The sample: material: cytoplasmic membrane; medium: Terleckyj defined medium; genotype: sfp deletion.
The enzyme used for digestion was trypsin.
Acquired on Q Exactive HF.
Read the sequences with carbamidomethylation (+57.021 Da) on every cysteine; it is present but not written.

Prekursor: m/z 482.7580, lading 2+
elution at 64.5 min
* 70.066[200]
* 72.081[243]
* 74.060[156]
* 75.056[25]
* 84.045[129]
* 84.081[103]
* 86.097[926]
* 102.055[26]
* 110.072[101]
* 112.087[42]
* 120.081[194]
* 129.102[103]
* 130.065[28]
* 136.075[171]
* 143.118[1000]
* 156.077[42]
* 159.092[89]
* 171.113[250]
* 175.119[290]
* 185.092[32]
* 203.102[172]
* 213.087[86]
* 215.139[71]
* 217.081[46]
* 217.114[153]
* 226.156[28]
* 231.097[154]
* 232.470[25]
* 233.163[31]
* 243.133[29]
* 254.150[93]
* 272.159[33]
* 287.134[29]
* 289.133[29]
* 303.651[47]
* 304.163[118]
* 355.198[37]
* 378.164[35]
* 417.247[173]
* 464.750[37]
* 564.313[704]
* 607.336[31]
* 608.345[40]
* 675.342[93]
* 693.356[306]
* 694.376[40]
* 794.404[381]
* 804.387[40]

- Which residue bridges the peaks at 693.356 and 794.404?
  Observed difference: 101.048. Matching residue: threonine (T). Residue mass: 101.048.

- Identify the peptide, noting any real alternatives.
  #1 GLTEFLER - 0.99

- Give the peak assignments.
  immonium T (74.060), immonium E-18 (84.045), immonium L/I (86.097), immonium E (102.055), immonium R-17 (112.087), immonium F (120.081), a2 (143.118), b2 (171.113), y1 (175.119), internal TE-28 (203.102), internal TE-18 (213.087), internal LT (215.139), internal TE (231.097), internal LE (243.133), b3-18 (254.150), b3 (272.159), y2-17 (287.134), y2 (304.163), internal TEF (378.164), y3 (417.247), y4 (564.313), y5-18 (675.342), y5 (693.356), y6 (794.404)

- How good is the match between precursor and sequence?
  Expected m/z 482.7585; deviation -1.1 ppm.

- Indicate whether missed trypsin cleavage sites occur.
  It has none.

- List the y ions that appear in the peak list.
  y1, y2, y3, y4, y5 and y6.